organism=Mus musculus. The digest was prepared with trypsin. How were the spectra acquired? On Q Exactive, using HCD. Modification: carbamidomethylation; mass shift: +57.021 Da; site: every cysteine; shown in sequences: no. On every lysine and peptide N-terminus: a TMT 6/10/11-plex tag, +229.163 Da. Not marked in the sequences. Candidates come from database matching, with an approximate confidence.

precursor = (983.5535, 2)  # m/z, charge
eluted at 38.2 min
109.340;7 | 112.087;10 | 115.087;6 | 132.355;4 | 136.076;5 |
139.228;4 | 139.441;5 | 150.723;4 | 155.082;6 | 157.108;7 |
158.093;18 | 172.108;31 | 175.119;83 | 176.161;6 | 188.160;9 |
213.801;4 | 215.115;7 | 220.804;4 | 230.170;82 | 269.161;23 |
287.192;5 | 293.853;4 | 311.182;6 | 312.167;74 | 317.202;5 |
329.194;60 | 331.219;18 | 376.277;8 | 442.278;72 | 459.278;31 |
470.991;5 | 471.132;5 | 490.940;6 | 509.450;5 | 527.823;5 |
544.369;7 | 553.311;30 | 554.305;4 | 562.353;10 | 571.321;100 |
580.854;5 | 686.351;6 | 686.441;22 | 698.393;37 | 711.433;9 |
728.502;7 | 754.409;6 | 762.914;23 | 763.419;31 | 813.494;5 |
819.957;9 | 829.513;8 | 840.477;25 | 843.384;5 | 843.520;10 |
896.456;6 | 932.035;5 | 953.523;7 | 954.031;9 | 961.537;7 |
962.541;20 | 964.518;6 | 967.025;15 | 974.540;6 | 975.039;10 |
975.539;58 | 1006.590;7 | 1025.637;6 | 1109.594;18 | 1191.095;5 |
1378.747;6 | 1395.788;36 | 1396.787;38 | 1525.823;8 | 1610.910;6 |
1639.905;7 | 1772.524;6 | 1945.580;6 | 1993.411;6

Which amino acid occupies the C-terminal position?
Arginine [R].

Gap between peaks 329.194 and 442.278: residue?
The separation is 113.084, consistent with leucine or isoleucine (L/I) at residue mass 113.084.

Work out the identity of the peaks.
571.321 (y(5)), 175.119 (y(1)), 230.170 (tag ion), 312.167 (y(3)-NH3), 442.278 (y(4)), 329.194 (y(3)), 1396.787 (b(10)+i), 698.393 (b(10)²⁺), 1395.788 (b(10)), 763.419 (b(11)²⁺+i), 459.278 (b(2)), 553.311 (y(5)-H2O), 840.477 (b(5)-NH3), 762.914 (b(11)²⁺), 331.219 (b(1)), 158.093 (y(1)-NH3), 1109.594 (y(10)), 975.039 (precursor-NH3²⁺), 112.087 (immonium R-NH3), 711.433 (b(4)-NH3), 157.108 (y(1)-H2O), 215.115 (y(2)-NH3), 544.369 (a(3)), 896.456 (y(8)-NH3), 974.540 (precursor-H2O²⁺), 686.351 (y(6)), 754.409 (y(13)²⁺), 155.082 (internal PG), 1378.747 (b(10)-NH3), 311.182 (y(3)-H2O)

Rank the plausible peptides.
TQLREPVLNDELPGR [firm, 99%]

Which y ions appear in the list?
y1, y3, y4, y5, y6, y10 and y13.

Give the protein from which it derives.
Flavin-containing monooxygenase 1 (Fmo1, P50285), residues 277 to 291.